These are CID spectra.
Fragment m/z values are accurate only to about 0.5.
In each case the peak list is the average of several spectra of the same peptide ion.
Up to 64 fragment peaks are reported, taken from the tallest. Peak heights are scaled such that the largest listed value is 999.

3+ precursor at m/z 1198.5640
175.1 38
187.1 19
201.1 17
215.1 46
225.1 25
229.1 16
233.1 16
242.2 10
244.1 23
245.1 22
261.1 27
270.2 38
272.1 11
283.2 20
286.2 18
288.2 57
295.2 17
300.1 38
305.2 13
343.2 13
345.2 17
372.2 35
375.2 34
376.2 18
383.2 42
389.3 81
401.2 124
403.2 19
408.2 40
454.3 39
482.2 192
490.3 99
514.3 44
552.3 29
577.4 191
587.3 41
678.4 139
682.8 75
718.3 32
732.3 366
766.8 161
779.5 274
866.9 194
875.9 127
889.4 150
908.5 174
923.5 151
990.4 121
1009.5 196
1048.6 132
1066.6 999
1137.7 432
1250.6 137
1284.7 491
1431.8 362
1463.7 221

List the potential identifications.
HSQEPM(ox)YTMENVSVTLADLFFAGTETTSTTLR
Confidence: highly likely, 95%
Runners-up: none

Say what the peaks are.
y10	1066.6
y12	1284.7
y11	1137.7
b12 2+	732.3
y13	1431.8
y7	779.5
b12	1463.7
y9	1009.5
b15-H2O 2+	866.9
b4	482.2
y5	577.4
y8	908.5
b13-H2O 2+	766.8
b16-H2O 2+	923.5
b7	889.4
y6	678.4
b10	1250.6
y10-H2O	1048.6
b15 2+	875.9
b8	990.4
y4	490.3
y3	389.3
b11 2+	682.8
y2	288.2
a4	454.3
y1	175.1
y2-H2O	270.2
y3-NH3	372.2
b2	225.1

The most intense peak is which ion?
The ion at m/z 1066.6 is y10, corresponding to the last 10 residues (GTETTSTTLR), charge 1+.

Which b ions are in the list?
b2, b4, b7, b8, b10, b11, b12 and b15.